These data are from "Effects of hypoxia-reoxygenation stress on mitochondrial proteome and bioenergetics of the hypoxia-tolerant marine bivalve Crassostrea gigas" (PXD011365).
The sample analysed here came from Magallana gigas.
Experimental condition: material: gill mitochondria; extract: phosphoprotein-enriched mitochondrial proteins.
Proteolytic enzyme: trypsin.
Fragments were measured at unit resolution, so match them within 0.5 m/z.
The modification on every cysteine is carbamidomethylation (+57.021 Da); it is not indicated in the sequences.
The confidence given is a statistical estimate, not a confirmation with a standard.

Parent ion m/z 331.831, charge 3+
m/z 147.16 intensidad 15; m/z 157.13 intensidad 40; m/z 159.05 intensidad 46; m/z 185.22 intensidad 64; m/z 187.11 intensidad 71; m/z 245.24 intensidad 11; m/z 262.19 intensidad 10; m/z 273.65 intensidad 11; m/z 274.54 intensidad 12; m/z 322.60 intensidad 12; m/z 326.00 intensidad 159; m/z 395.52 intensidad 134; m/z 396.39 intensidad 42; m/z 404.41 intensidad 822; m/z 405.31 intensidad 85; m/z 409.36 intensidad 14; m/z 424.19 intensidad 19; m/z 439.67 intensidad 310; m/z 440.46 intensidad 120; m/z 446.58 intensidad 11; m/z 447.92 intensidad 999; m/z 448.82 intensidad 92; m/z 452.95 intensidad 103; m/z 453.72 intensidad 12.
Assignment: VSFNHFDK, 99%
Modifications: none
Calculated monoisotopic mass: 992.4716 Da
Bonds covered: 2 of 7
Neutral mass: 992.471 Da
Order not shown by the fragments: F3-K8
Explained peaks: b2 187.11, parent-H2O^3 326.00, y6^2 404.41, y7^2 447.92